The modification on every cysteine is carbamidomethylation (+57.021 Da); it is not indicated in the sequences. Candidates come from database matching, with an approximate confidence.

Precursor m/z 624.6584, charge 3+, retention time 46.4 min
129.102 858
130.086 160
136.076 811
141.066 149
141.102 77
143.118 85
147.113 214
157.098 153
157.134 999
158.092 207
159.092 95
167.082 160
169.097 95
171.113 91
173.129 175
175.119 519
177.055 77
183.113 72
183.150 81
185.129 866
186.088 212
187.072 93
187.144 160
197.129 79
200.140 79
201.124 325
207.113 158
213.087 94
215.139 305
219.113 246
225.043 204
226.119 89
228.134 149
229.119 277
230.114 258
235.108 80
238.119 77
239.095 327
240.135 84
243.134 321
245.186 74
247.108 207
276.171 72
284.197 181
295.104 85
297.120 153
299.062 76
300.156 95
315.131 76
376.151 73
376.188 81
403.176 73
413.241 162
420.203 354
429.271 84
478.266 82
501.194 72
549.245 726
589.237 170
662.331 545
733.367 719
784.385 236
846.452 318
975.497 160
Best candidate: ALVEANADIELAIENMR 99%
Calculated monoisotopic mass: 1870.9459 Da
Precursor mass error: +4.0 ppm
Intensity explained: 55%
Protein: Elongation factor Ts (tsf, A0ABD4QSC8)
Protein positions: 26-42
Peak annotations:
175.119: y1
420.203: y3
549.245: y4
662.331: y5
733.367: y6
846.452: y7
975.497: y8
185.129: b2
284.197: b3
413.241: b4
784.385: b8
158.092: y1-NH3
403.176: y3-NH3
157.134: a2
186.088: AN internal
187.072: AD internal
201.124: VE-CO internal
215.139: IE-CO internal
229.119: VE internal
243.134: IE internal
297.120: EAN-H2O internal
300.156: VEA internal
315.131: EAN internal

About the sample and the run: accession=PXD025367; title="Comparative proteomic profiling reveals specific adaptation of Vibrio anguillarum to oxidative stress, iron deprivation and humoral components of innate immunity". Sample organism: Vibrio anguillarum. The study examines how the fish pathogen Vibrio anguillarum adapts its proteome to conditions mimicking vibriosis: growth phase, oxidative stress, iron limitation and exposure to salmon serum (complement). Cell pellets and secretomes were profiled by label-free proteomics. Cleaved with trypsin. Setup: Q Exactive, HCD.